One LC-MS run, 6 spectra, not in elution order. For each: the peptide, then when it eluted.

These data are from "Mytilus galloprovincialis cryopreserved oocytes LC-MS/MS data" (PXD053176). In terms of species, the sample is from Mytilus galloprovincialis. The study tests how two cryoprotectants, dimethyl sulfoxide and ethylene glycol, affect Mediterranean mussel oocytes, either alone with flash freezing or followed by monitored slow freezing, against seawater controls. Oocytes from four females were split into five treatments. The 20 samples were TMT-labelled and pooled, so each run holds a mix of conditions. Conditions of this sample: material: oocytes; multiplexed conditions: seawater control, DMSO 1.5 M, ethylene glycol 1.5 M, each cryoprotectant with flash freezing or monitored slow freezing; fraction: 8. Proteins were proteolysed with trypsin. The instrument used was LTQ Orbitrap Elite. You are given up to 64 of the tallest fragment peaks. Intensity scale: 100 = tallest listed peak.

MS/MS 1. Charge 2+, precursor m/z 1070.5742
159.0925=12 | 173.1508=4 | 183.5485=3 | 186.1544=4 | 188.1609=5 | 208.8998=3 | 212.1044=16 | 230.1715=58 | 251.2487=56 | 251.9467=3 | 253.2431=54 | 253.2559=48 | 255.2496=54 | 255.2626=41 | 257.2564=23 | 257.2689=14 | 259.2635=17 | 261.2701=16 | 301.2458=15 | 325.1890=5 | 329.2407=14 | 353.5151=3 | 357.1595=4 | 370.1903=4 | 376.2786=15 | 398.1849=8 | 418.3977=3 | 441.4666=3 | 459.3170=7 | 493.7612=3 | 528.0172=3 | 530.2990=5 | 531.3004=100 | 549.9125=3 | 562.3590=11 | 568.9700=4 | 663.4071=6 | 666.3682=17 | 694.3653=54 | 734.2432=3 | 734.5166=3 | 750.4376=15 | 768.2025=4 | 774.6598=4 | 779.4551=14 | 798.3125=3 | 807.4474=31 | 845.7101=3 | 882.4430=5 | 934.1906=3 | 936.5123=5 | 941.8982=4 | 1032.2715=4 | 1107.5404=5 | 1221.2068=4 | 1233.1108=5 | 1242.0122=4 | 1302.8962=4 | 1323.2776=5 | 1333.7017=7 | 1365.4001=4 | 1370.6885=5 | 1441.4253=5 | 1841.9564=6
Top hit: [+229.1629]-VSDYLPNWWSTWK[+229.1629] (0.99)
Assigned peaks:
| m/z | ion |
|---|---|
| 531.3004 | b(3) |
| 230.1715 | intact tag |
| 694.3653 | b(4) |
| 807.4474 | b(5) |
| 666.3682 | a(4) |
| 376.2786 | y(1) |
| 301.2458 | a(1) |
| 750.4376 | y(4) |
| 779.4551 | a(5) |
| 329.2407 | b(1) |
| 159.0925 | immonium W |
| 562.3590 | y(2) |
| 398.1849 | int. PNW |
| 1333.7017 | y(8) |
| 663.4071 | y(3) |
| 936.5123 | y(5) |
| 325.1890 | int. LPN |
Recorded at 188.8 min

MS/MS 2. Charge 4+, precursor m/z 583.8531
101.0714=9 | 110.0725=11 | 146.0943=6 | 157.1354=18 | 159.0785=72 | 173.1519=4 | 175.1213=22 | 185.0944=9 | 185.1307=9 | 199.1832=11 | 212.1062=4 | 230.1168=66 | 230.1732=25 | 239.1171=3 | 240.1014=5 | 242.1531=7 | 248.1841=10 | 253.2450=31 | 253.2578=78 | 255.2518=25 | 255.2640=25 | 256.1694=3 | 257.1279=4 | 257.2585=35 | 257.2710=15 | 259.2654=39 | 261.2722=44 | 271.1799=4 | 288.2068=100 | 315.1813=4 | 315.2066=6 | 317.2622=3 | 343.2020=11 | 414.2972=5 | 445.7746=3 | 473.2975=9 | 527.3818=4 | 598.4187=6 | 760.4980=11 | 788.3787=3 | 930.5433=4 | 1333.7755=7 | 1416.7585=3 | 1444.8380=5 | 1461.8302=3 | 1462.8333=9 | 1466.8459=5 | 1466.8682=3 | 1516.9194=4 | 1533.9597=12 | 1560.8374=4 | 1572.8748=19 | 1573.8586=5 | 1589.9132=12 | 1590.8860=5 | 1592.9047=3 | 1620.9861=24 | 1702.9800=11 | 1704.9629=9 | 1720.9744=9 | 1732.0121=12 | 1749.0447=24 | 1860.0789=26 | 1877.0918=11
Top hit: SAALIQQSTTVK[+229.1629]DK[+229.1629]DIR (0.99)
Assigned peaks:
| m/z | ion |
|---|---|
| 288.2068 | y(2) |
| 159.0785 | b(2) |
| 230.1168 | b(3) |
| 1860.0789 | y(12)-NH3 |
| 230.1732 | intact tag |
| 1749.0447 | y(11) |
| 1620.9861 | y(10) |
| 175.1213 | y(1) |
| 157.1354 | int. AL-CO |
| 1533.9597 | y(9) |
| 1732.0121 | y(11)-NH3 |
| 343.2020 | b(4) |
| 760.4980 | y(4) |
| 101.0714 | immonium Q |
| 185.1307 | int. AL |
| 473.2975 | int. K[+229.1629]D |
| 242.1531 | int. IQ |
| 315.2066 | a(4) |
| 1516.9194 | y(9)-NH3 |
| 930.5433 | y(12)-NH3 2+ |
| 257.1279 | int. QQ |
| 271.1799 | y(2)-NH3 |
| 212.1062 | b(3)-H2O |
| 256.1694 | int. AAL |
Recorded at 86.3 min

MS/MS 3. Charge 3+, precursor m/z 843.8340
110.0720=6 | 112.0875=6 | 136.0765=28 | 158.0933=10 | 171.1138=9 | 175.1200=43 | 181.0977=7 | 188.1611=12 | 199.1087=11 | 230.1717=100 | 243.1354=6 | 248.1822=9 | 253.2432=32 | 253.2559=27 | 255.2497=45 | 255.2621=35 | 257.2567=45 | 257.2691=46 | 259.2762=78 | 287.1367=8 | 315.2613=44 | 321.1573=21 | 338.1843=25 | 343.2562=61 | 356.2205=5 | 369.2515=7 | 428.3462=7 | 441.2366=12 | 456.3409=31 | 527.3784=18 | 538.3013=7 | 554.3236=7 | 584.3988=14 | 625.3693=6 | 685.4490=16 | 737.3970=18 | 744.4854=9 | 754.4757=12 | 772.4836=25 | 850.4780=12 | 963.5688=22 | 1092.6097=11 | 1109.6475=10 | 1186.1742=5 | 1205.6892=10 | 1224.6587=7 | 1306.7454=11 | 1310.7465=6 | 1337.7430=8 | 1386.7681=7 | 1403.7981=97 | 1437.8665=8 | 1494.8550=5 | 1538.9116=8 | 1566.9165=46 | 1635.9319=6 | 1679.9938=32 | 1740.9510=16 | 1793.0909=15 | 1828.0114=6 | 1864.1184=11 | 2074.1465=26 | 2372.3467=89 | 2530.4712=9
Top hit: [+229.1629]-LIAGTSPTRPTLELIAQSLYR (0.99)
Assigned peaks:
| m/z | ion |
|---|---|
| 230.1717 | intact tag |
| 1403.7981 | y(12) |
| 343.2562 | b(1) |
| 1566.9165 | b(13) |
| 315.2613 | a(1) |
| 175.1200 | y(1) |
| 1679.9938 | b(14) |
| 456.3409 | b(2) |
| 136.0765 | immonium Y |
| 2074.1465 | y(19) |
| 772.4836 | b(6) |
| 338.1843 | y(2) |
| 963.5688 | y(8) |
| 321.1573 | y(2)-NH3 |
| 527.3784 | b(3) |
| 737.3970 | y(6) |
| 685.4490 | b(5) |
| 1793.0909 | b(15) |
| 584.3988 | b(4) |
| 441.2366 | int. PTLE |
| 850.4780 | y(7) |
| 754.4757 | b(6)-H2O |
| 1864.1184 | b(16) |
| 199.1087 | int. PT |
| 1092.6097 | y(9) |
| 1306.7454 | y(11) |
| 1205.6892 | y(10) |
| 158.0933 | y(1)-NH3 |
| 171.1138 | int. PT-CO |
| 744.4854 | a(6) |
| 1538.9116 | a(13) |
| 287.1367 | int. AQS |
| 1437.8665 | b(12) |
| 538.3013 | y(4) |
| 1386.7681 | y(12)-NH3 |
| 181.0977 | int. PT-H2O |
| 554.3236 | int. PTLEL |
| 428.3462 | a(2) |
| 1828.0114 | y(16)-NH3 |
| 243.1354 | int. LE |
| 112.0875 | immonium R-NH3 |
| 356.2205 | int. LEL |
Recorded at 161.7 min

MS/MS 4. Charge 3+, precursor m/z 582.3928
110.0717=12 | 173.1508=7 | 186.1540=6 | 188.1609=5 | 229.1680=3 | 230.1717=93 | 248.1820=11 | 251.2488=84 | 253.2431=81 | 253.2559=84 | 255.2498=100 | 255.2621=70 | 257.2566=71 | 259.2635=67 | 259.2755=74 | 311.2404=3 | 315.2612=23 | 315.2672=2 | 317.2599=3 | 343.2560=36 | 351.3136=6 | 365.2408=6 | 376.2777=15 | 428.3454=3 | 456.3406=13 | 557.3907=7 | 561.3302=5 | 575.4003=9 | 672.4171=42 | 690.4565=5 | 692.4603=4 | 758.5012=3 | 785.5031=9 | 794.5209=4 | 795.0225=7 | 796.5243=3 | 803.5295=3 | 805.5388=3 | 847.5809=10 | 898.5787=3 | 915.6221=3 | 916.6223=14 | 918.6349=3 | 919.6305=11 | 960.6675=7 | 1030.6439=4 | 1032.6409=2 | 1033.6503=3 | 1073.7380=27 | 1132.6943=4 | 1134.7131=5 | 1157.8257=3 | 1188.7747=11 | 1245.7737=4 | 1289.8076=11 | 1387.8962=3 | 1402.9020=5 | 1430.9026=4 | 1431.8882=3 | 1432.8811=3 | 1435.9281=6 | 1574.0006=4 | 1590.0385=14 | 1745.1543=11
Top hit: [+229.1629]-LITN[+0.9840]LINK[+229.1629]K[+229.1629] (0.99)
Assigned peaks:
| m/z | ion |
|---|---|
| 230.1717 | intact tag |
| 672.4171 | b(4) |
| 343.2560 | b(1) |
| 1073.7380 | y(5) |
| 315.2612 | a(1) |
| 376.2777 | y(1) |
| 456.3406 | b(2) |
| 1289.8076 | y(7) |
| 1745.1543 | precursor |
| 1188.7747 | y(6) |
| 847.5809 | y(3) |
| 785.5031 | b(5) |
| 557.3907 | b(3) |
| 960.6675 | y(4) |
| 1402.9020 | y(8) |
| 428.3454 | a(2) |
| 898.5787 | b(6) |
Recorded at 121.8 min

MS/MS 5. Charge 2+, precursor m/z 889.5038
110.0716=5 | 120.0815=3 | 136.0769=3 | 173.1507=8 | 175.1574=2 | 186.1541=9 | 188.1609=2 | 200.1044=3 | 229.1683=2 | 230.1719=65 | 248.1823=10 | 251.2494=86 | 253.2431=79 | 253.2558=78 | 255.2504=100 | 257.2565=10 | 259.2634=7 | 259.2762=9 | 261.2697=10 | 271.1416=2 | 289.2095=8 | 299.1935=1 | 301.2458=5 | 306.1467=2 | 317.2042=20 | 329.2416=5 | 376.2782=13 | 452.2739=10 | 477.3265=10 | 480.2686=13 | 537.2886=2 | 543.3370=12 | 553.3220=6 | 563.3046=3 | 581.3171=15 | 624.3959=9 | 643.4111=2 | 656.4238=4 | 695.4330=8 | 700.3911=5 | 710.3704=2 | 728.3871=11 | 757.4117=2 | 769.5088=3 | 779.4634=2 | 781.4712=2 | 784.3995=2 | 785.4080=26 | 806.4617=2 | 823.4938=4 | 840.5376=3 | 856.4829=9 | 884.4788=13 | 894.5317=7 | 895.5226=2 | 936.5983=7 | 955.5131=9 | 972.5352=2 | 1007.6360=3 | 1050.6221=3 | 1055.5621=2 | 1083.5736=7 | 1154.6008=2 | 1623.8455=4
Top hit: [+229.1629]-SYTFGVAQAFTK[+229.1629] (0.99)
Assigned peaks:
| m/z | ion |
|---|---|
| 230.1719 | intact tag |
| 785.4080 | b(5) |
| 317.2042 | b(1) |
| 581.3171 | b(3) |
| 480.2686 | b(2) |
| 884.4788 | b(6) |
| 376.2782 | y(1) |
| 728.3871 | b(4) |
| 452.2739 | a(2) |
| 477.3265 | y(2) |
| 856.4829 | a(6) |
| 624.3959 | y(3) |
| 955.5131 | b(7) |
| 695.4330 | y(4) |
| 289.2095 | a(1) |
| 1083.5736 | b(8) |
| 894.5317 | y(6) |
| 553.3220 | a(3) |
| 700.3911 | a(4) |
| 823.4938 | y(5) |
| 120.0815 | immonium F |
| 1050.6221 | y(8) |
| 136.0769 | immonium Y |
| 563.3046 | b(3)-H2O |
| 271.1416 | int. AQA |
| 306.1467 | int. TFG |
| 806.4617 | y(5)-NH3 |
| 710.3704 | b(4)-H2O |
| 757.4117 | a(5) |
Recorded at 138.9 min

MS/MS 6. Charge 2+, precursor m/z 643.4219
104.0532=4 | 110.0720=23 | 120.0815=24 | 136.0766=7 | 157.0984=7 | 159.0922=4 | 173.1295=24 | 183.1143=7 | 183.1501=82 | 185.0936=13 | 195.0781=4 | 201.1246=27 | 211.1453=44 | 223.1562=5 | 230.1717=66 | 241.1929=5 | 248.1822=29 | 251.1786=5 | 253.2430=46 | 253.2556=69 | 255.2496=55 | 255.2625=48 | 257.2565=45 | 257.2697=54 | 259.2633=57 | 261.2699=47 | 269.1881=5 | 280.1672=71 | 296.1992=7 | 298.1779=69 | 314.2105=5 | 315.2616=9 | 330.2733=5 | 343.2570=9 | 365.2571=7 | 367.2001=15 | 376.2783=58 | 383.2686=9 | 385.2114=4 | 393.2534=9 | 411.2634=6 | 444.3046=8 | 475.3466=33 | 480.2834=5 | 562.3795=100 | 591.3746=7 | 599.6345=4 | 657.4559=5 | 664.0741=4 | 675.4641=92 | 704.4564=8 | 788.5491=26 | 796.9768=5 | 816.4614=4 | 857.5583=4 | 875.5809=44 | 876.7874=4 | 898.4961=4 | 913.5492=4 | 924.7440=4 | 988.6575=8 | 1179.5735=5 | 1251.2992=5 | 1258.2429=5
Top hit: LSPLSILSVK[+229.1629] (0.99)
Assigned peaks:
| m/z | ion |
|---|---|
| 562.3795 | y(3) |
| 675.4641 | y(4) |
| 280.1672 | b(3)-H2O |
| 298.1779 | b(3) |
| 230.1717 | intact tag |
| 376.2783 | y(1) |
| 875.5809 | y(6) |
| 475.3466 | y(2) |
| 201.1246 | b(2) |
| 788.5491 | y(5) |
| 173.1295 | a(2) |
| 383.2686 | a(4) |
| 393.2534 | b(4)-H2O |
| 988.6575 | y(7) |
| 296.1992 | int. LSI-H2O |
| 183.1143 | b(2)-H2O |
| 411.2634 | b(4) |
| 657.4559 | y(4)-H2O |
| 314.2105 | int. LSI |
| 480.2834 | b(5)-H2O |
| 385.2114 | int. SPLS |
Recorded at 150.0 min